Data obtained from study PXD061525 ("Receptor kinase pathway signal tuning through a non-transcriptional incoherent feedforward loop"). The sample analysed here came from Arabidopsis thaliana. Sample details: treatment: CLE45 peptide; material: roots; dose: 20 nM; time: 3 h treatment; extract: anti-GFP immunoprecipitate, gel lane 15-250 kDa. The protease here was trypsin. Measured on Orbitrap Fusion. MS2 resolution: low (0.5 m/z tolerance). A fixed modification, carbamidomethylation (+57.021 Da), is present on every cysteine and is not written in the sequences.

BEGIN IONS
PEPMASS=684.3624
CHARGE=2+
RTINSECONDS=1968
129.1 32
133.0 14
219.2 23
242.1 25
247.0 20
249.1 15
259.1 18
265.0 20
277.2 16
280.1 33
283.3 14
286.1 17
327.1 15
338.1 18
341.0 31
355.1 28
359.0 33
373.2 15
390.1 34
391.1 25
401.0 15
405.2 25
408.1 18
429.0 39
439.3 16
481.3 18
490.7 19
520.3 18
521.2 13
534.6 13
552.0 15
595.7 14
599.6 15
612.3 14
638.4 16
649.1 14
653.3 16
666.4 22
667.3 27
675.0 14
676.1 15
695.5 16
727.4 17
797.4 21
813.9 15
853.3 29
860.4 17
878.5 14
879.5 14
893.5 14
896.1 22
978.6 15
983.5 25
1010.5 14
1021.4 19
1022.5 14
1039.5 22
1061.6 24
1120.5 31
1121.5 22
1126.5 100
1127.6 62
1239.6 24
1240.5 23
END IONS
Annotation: b2 (242.1); y2 (338.1); y9^2 (520.3); y5 (667.3); y7 (853.3); y9-H2O (1021.4); y9-H2O M+1 (1022.5); y9 (1039.5); y10 (1126.5); y10 M+1 (1127.6); y11 (1239.6); y11 M+1 (1240.5)
Leading candidate: KLSSVGESIEYR (prob. 0.99)
Chemical formula: C59H98N16O21; Theoretical neutral mass: 1366.7092 Da; Precursor error: +0.7 ppm; Cleavages seen: 6 of 11; Protein match: Signal recognition particle 14 kDa protein (SRP14, O04421); Neutral mass: 1366.710 Da; Stretches of unproven order: S4-V5, G6-E7, S8-E10, Y11-R12